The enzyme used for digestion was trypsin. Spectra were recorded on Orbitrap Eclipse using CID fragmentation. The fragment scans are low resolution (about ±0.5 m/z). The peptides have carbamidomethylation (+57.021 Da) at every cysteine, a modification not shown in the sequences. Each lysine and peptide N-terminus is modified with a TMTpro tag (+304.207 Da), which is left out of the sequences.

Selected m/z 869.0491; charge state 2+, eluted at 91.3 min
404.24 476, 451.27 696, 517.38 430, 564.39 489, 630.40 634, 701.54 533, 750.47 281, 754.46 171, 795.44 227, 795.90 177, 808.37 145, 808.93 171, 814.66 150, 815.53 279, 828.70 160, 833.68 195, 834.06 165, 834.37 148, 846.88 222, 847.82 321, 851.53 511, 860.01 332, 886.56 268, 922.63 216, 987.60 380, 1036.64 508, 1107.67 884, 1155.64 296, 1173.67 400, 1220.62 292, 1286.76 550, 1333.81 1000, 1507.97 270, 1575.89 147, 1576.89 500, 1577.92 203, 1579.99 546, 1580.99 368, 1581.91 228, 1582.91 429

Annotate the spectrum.
- 451.27: y(1) +K
- 564.39: y(2) +L
- 750.47: y(3) +W
- 851.53: y(4) +T
- 922.63: y(5) +A
- 1036.64: y(6) +N
- 1107.67: y(7) +A
- 1220.62: y(8) +I
- 1333.81: y(9) +L
- 404.24: b(1) +V
- 517.38: b(2) +L
- 630.40: b(3) +I
- 701.54: b(4) +A
- 815.53: b(5) +N
- 886.56: b(6) +A
- 987.60: b(7) +T
- 1173.67: b(8) +W
- 1286.76: b(9) +L
- 1155.64: b(8)-18
- 860.01: p-18^2

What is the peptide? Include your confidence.
VLIANATWLK
Probability: 99%
Next best: none

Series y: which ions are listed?
y1, y2, y3, y4, y5, y6, y7, y8 and y9.

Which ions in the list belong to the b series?
b1, b2, b3, b4, b5, b6, b7, b8 and b9.

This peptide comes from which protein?
Putative solute-binding transport protein (KY5_6319, A0A291QII6), residues 155 to 164.